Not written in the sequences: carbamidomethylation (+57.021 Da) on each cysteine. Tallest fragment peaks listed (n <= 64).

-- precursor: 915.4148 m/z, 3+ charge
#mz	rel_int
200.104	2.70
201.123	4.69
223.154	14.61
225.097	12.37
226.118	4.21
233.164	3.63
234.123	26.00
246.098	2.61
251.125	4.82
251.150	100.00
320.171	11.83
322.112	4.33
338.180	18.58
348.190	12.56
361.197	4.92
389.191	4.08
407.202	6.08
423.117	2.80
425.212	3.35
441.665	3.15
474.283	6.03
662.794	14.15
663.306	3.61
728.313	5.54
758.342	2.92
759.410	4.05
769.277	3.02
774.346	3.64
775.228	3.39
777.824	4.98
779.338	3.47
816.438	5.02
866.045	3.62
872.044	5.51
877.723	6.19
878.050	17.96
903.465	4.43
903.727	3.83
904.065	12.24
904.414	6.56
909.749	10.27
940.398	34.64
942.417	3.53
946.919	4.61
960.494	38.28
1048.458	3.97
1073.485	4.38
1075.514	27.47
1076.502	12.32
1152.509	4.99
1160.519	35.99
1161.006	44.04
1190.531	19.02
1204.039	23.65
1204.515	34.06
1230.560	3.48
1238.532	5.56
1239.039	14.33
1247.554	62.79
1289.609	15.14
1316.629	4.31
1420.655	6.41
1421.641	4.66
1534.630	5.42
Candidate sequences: unidentified

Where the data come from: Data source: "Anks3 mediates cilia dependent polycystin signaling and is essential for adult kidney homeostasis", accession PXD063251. The sample under study is from Mus musculus. Proteolysis was carried out with trypsin. The spectra were recorded on Q Exactive Plus.